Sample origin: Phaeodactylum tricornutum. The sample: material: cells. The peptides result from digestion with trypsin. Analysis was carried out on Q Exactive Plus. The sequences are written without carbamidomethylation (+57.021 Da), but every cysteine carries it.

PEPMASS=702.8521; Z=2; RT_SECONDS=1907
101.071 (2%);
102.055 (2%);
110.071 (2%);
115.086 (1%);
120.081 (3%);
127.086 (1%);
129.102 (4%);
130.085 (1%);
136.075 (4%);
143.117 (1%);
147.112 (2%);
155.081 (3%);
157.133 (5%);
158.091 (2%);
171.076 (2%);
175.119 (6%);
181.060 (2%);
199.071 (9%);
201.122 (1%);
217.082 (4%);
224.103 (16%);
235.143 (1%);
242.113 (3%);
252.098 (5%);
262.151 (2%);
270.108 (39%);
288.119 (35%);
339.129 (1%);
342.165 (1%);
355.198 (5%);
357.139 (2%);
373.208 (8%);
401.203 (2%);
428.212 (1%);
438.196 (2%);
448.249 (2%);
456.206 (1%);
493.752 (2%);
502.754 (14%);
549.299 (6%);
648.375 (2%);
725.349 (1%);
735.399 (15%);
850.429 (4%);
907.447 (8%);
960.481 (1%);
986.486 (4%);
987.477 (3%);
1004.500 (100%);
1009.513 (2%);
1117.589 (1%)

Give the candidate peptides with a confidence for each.
ESAIPGDSVTSVSR
Est. probability: 99%

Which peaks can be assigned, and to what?
102.055 is a1, 127.086 is internal-PG-CO, 155.081 is internal-PG, 158.091 is y1-NH3, 175.119 is y1, 199.071 is b2-H2O, 201.122 is internal-VT, 217.082 is b2, 262.151 is y2, 270.108 is b3-H2O, 288.119 is b3, 357.139 is internal-PGDS, 373.208 is a4, 401.203 is b4, 448.249 is y4, 456.206 is internal-PGDSV, 493.752 is y10-H2O++, 502.754 is y10++, 549.299 is y5, 735.399 is y7, 850.429 is y8, 907.447 is y9, 986.486 is y10-H2O, 987.477 is y10-NH3, 1004.500 is y10, 1117.589 is y11

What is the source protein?
Uncharacterized protein (PHATR_46709, B5Y3J3), residues 444 to 457.